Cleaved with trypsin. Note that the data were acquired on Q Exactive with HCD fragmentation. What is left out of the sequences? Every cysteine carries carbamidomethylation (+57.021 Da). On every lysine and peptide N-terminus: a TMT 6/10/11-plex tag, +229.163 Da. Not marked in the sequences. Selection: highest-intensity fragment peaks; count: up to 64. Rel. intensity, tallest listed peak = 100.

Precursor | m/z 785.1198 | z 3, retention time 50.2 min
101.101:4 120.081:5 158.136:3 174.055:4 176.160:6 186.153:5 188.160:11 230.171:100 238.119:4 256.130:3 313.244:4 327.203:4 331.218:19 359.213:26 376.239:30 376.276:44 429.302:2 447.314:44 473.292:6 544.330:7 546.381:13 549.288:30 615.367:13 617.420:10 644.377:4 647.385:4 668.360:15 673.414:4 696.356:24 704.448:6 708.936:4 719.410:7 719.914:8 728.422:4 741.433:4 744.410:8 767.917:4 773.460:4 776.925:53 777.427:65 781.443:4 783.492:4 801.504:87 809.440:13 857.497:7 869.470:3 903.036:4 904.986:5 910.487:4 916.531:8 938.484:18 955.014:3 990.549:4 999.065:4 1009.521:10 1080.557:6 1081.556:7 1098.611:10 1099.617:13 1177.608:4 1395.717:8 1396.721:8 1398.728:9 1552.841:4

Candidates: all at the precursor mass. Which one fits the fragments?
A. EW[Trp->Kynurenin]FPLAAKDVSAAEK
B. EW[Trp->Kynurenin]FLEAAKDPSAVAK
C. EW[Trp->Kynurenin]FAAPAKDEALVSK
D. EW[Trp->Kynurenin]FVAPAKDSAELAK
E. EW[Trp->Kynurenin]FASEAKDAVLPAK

B, i.e. EW[Trp->Kynurenin]FLEAAKDPSAVAK. b and y ions matched: 6 for A, 18 for B, 6 for C, 6 for D and 6 for E.

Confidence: fairly confident
Interpreted peaks:
- intact tag, 230.17
- y_6, 801.50
- b_9^2+ M+1, 777.43
- b_9^2+, 776.93
- y_2, 447.31
- y_1, 376.28
- b_2, 549.29
- b_1, 359.21
- b_3, 696.36
- a_1, 331.22
- b_5, 938.48
- a_3, 668.36
- b_4, 809.44
- int. AAKD, 615.37
- y_3, 546.38
- b_6, 1009.52
- y_4, 617.42
- b_8^2+ M+1, 719.91
- y_7, 916.53
- b_8^2+, 719.41
- b_7 M+1, 1081.56
- int. AKD, 544.33
- int. KD, 473.29
- y_5, 704.45
- b_7, 1080.56
- imm(F), 120.08
- b_9-18^2+, 767.92
- b_9, 1552.84
- a_5, 910.49
- int. PSA-18, 238.12
- a_4, 781.44
- y_6-18, 783.49
- y_13^2+, 903.04
- int. PSA, 256.13
- y_2-18, 429.30